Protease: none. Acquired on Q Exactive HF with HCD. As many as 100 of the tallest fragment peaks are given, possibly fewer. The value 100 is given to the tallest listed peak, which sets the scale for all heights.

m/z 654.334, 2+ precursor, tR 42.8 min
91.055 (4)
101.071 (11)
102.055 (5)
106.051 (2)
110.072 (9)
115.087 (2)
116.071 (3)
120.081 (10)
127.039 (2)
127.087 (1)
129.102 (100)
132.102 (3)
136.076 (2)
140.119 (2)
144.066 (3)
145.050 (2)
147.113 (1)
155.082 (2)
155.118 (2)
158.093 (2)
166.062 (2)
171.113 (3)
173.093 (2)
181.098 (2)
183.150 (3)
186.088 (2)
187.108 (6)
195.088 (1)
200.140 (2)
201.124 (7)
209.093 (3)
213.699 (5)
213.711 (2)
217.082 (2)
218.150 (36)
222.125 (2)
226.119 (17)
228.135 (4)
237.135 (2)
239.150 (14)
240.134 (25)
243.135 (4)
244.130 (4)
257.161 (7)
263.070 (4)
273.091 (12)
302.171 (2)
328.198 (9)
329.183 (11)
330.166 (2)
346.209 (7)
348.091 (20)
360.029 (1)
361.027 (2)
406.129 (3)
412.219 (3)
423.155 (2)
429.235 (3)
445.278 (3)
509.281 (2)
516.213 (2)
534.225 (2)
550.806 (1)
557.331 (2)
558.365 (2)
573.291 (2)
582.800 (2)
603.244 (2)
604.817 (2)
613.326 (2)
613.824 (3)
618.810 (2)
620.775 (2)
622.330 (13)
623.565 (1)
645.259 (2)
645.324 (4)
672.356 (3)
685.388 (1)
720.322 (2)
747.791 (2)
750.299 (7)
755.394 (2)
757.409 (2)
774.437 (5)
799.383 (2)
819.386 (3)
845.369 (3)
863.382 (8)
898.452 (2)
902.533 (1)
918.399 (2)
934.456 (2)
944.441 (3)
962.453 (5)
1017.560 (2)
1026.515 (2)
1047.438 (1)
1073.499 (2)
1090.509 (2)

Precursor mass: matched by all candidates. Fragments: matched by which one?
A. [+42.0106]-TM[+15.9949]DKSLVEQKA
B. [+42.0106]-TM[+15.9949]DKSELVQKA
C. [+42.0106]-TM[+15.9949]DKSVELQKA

The answer is B, [+42.0106]-TM[+15.9949]DKSELVQKA.

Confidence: very strong
Matched peaks:
* 218.15 = y2
* 346.21 = y3
* 445.28 = y4
* 558.37 = y5
* 774.44 = y7
* 902.53 = y8
* 1017.56 = y9
* 509.28 = y9^2+
* 582.80 = y10^2+
* 144.07 = b1
* 406.13 = b3
* 534.23 = b4
* 750.30 = b6
* 863.38 = b7
* 962.45 = b8
* 1090.51 = b9
* 200.14 = y2-H2O
* 201.12 = y2-NH3
* 328.20 = y3-H2O
* 329.18 = y3-NH3
* 757.41 = y7-NH3
* 550.81 = y10-CH4SO^2+
* 273.09 = b2-H2O
* 516.21 = b4-H2O
* 603.24 = b5-H2O
* 799.38 = b7-CH4SO
* 845.37 = b7-H2O
* 898.45 = b8-CH4SO
* 944.44 = b8-H2O
* 1026.52 = b9-CH4SO
* 116.07 = a1
* 934.46 = a8
* 622.33 = parent-CH4SO^2+
* 645.32 = parent-H2O^2+
* 330.17 = internal SEL
* 429.24 = internal SELV
* 101.07 = imm Q
* 102.06 = imm E